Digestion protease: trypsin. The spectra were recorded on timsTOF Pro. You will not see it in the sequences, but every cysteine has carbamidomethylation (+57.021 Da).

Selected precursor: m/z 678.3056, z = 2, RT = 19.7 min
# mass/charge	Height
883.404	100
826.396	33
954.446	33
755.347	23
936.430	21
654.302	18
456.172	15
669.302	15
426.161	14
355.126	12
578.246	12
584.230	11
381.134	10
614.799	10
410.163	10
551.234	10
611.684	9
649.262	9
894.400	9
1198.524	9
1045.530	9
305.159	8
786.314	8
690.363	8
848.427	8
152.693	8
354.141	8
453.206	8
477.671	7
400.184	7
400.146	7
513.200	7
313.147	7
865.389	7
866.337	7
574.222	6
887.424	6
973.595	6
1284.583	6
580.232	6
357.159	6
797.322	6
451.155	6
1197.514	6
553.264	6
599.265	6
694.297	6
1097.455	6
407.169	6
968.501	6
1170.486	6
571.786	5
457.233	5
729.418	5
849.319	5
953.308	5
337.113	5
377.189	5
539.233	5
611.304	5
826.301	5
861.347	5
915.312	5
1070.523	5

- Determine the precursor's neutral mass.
  Using (m/z − 1.00728) × 2, the mass is 1354.597 Da.

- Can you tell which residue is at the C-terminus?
  Arginine (R).

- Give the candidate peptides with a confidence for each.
  GTENAGATTCAFR
Confidence in the match: near certain, 99%

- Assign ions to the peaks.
  305.159  y2-NH3
456.172  b5-NH3
513.200  b6-NH3
553.264  y4
584.230  b7-NH3
599.265  y11 2+
654.302  y5
669.302  prec-H2O 2+
755.347  y6
786.314  b9-NH3
826.396  y7
865.389  y8-H2O
883.404  y8
936.430  y9-H2O
954.446  y9
1197.514  y11